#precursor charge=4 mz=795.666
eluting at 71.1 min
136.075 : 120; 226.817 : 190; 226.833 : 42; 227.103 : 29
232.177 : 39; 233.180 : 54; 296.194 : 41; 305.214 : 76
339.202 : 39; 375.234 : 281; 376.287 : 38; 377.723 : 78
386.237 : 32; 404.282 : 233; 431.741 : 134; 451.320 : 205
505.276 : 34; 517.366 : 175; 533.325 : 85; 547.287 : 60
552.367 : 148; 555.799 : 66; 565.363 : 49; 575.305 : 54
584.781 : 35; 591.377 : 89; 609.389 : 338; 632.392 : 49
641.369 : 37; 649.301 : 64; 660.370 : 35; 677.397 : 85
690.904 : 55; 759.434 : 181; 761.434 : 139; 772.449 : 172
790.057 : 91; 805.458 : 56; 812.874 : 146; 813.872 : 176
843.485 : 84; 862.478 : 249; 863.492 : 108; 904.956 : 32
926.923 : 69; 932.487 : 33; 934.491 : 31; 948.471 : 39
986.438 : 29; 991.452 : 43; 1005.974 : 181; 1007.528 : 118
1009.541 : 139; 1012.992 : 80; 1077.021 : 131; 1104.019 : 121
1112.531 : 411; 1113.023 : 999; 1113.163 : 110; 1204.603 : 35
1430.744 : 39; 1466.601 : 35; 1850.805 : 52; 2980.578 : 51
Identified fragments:
m/z 136.08: imm. Y
m/z 296.19: y3-H2O^2
m/z 305.21: whole tag
m/z 376.29: a1
m/z 377.72: y4-H2O^2
m/z 404.28: b1
m/z 451.32: y1
m/z 517.37: b2
m/z 552.37: y2
m/z 591.38: y3-H2O
m/z 609.39: y3
m/z 677.40: b3
m/z 772.45: y4
m/z 805.46: b4
m/z 843.49: y5
m/z 862.48: b5
m/z 904.96: b14^2
m/z 948.47: b15^2
m/z 1009.54: b6
m/z 1012.99: b16^2
m/z 1077.02: b17^2
m/z 1104.02: b18-NH3^2
m/z 1112.53: b18^2
m/z 1113.02: b18^2 iso1
m/z 1204.60: b20^2
Match: [+304.2071]-VIC[+57.0215]QGFTGAQGTFHSEQALAYGTK[+304.2071], fair, 65% / [+304.2071]-VIC[+57.0215]QGFTGAQGTFHSEQAIAYGTK[+304.2071], speculative, 35%
The sequence fits with Ile and with Leu.
Measured neutral mass: 3178.635 Da

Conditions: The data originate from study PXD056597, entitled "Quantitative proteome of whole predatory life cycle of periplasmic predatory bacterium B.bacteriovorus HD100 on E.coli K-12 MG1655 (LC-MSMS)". Sample origin: Bdellovibrio bacteriovorus HD100. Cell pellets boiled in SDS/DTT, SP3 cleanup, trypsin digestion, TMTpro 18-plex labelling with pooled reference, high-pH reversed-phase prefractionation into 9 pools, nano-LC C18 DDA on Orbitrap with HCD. Sample details: strain: HD100 and K-12 MG1655; material: cell pellet; genotype: wild type; medium: Ca/HEPES buffer. Proteins were cut into peptides with trypsin. Acquired on Orbitrap Fusion Lumos.